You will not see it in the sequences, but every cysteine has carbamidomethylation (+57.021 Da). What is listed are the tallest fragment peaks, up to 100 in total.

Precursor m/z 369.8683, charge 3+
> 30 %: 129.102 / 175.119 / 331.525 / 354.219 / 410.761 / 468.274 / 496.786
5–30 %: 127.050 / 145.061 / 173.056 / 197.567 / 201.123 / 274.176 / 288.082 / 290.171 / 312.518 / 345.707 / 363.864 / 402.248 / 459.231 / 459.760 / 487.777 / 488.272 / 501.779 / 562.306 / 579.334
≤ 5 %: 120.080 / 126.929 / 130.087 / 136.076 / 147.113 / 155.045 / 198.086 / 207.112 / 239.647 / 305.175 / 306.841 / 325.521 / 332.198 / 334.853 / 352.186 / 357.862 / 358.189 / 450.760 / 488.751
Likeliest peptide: DGDLKTFRR
Estimated probability: 0.99
Formula: C47H78N16O15; Calculated monoisotopic mass: 1106.5833 Da; Mass error: -0.2 ppm; Share of listed intensity explained: 81%; Bonds covered: 7 of 8; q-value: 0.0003; Measured neutral mass: 1106.583 Da
Explained peaks:
| m/z | ion |
|---|---|
| 120.080 | imm(F) |
| 145.061 | a2 |
| 155.045 | b2-H2O |
| 173.056 | b2 |
| 175.119 | y1 |
| 239.647 | y3(2+) |
| 274.176 | y6(3+) |
| 288.082 | b3 |
| 290.171 | y4(2+) |
| 312.518 | y7(3+) |
| 331.525 | y8(3+) |
| 345.707 | y5-NH3(2+) |
| 354.219 | y5(2+) |
| 363.864 | precursor-H2O(3+) |
| 402.248 | y6-NH3(2+) |
| 410.761 | y6(2+) |
| 459.760 | y7-NH3(2+) |
| 468.274 | y7(2+) |
| 487.777 | y8-H2O(2+) |
| 488.272 | y8-NH3(2+) |
| 496.786 | y8(2+) |
| 562.306 | y4-NH3 |
| 579.334 | y4 |

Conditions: Proteolysis was carried out with trypsin. Precursor fragmentation: HCD.